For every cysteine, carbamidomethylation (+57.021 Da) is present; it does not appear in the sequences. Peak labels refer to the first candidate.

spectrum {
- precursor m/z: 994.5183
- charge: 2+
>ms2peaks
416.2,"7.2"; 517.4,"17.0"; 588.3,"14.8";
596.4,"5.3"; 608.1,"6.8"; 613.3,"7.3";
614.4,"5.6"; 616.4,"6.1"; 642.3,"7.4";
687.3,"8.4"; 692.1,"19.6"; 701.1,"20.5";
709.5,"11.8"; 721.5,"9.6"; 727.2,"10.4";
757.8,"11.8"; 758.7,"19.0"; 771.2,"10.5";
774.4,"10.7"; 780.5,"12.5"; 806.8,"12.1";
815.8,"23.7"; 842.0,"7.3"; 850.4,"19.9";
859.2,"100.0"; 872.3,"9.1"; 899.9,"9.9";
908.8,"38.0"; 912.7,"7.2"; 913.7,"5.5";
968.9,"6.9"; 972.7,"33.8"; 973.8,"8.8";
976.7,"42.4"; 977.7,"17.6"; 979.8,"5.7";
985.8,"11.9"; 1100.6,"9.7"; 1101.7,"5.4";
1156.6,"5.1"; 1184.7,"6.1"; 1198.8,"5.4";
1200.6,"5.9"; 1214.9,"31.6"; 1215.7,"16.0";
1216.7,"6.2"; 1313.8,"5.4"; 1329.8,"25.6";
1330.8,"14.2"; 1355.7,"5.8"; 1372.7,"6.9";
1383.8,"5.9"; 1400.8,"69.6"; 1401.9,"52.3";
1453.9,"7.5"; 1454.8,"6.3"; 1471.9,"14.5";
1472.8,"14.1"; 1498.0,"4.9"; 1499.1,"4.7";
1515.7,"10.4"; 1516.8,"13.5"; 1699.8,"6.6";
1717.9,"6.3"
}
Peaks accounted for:
- 517.4: y5
- 616.4: y6
- 972.7: y9
- 1100.6: y10
- 1214.9: y11
- 608.1: y11^2
- 1329.8: y12
- 1400.8: y13
- 701.1: y13^2
- 758.7: y14^2
- 815.8: y15^2
- 859.2: y16^2
- 908.8: y17^2
- 588.3: b6
- 774.4: b8
- 1372.7: b13
- 1383.8: y13-NH3
- 692.1: y13-H2O^2
- 1699.8: y16-NH3
- 642.3: b7-NH3
- 1355.7: b13-NH3
- 1453.9: b14-H2O
- 985.8: precursor-H2O^2
- 973.8: y9 isotope
- 1101.7: y10 isotope
- 1215.7: y11 isotope
- 1330.8: y12 isotope
- 1401.9: y13 isotope
Putative IDs:
1. TAVSNN(deam)ADNKNELVSLAVK [highly likely]
Elemental formula: C83H142N24O32
Monoisotopic mass: 1987.0222 Da
Explained intensity: 63%
From protein: Small ribosomal subunit protein bS20 (rpsT, A6QHC8)
Protein positions: 37-55
Species: Staphylococcus aureus
Neutral mass: 1987.022 Da
Residues whose order the peaks leave open: T1-A2, N11-L13, S15-K19

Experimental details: This one is from Staphylococcus aureus subsp. aureus str. Newman. Peptides were generated by digestion with trypsin. The fragment scans are low resolution (about ±0.5 m/z).